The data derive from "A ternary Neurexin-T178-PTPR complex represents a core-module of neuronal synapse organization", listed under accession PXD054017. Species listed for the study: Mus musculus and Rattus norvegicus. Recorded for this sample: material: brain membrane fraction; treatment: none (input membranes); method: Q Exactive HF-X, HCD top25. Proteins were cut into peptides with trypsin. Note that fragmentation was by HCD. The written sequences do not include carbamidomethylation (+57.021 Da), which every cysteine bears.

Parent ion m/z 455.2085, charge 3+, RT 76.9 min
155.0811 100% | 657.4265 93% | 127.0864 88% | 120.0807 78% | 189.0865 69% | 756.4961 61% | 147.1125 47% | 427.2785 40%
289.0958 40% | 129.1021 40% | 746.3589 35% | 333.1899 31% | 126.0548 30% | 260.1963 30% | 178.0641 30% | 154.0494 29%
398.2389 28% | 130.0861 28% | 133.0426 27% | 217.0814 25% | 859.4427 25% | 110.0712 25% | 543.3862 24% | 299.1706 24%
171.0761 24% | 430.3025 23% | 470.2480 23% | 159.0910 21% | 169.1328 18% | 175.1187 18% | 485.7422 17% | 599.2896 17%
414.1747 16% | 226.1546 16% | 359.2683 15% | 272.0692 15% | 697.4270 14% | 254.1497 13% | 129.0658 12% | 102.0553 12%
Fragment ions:
147.1125: y1
333.1899: y2
470.2480: y3
599.2896: y4
746.3589: y5
859.4427: y6
217.0814: b2
129.1021: y1-H2O
130.0861: y1-NH3
485.7422: y7-NH3(2+)
189.0865: a2
414.1747: internal-FEH
102.0553: E immonium
110.0712: H immonium
120.0807: F immonium
133.0426: C(cam) immonium
159.0910: W immonium
Potential peptides:
- SECQLFEHWK (confidence 0.99)
Residues the ladder does not order: S1-E2, C3-Q4
Probable second peptide in the scan: GPVNLAVLK (2+), giving b2 155.0811, b3 254.1497, y2 260.1963, y3 359.2683, y4 430.3025, y5 543.3862, y6 657.4265, y7 756.4961